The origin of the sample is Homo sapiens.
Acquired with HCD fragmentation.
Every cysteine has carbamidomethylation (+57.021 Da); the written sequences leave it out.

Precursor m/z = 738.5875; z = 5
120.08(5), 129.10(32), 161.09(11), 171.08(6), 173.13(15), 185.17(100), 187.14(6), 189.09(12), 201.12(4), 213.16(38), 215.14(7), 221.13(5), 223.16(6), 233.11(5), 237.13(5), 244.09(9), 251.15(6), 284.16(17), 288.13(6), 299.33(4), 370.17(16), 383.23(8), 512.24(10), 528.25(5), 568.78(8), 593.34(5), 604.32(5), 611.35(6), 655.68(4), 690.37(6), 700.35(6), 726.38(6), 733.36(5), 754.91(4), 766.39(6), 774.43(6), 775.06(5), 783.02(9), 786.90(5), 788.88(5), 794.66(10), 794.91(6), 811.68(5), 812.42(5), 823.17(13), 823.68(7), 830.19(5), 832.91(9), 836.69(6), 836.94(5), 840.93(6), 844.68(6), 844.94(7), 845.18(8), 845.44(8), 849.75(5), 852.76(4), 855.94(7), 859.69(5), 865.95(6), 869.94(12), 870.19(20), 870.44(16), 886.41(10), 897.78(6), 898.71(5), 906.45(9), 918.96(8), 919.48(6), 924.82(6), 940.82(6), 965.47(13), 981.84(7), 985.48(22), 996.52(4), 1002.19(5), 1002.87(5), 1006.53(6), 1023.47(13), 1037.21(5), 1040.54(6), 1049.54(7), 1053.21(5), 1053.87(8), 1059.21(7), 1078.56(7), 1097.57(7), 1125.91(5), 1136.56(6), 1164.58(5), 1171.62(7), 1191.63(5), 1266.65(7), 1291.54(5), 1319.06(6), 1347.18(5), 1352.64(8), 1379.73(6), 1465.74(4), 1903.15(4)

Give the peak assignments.
120.08 [imm F] | 185.17 [a2] | 213.16 [b2] | 233.11 [y2] | 244.09 [int(GDA)] | 370.17 [y3] | 383.23 [b4-H2O] | 512.24 [y8²⁺] | 568.78 [y9²⁺] | 593.34 [y5-H2O] | 611.35 [y5] | 726.38 [y6] | 733.36 [y12²⁺] | 788.88 [y13-NH3²⁺] | 832.91 [y14²⁺] | 886.41 [y7] | 897.78 [y23³⁺] | 906.45 [y15²⁺] | 985.48 [y17²⁺] | 1023.47 [y8] | 1040.54 [y18-H2O²⁺] | 1049.54 [y18²⁺] | 1059.21 [y28³⁺] | 1125.91 [y30³⁺] | 1136.56 [y9] | 1352.64 [y11]

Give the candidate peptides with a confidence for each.
VLTSLGDAIKHLDDLKGTFAQLSELHCDKLHVD, 0.99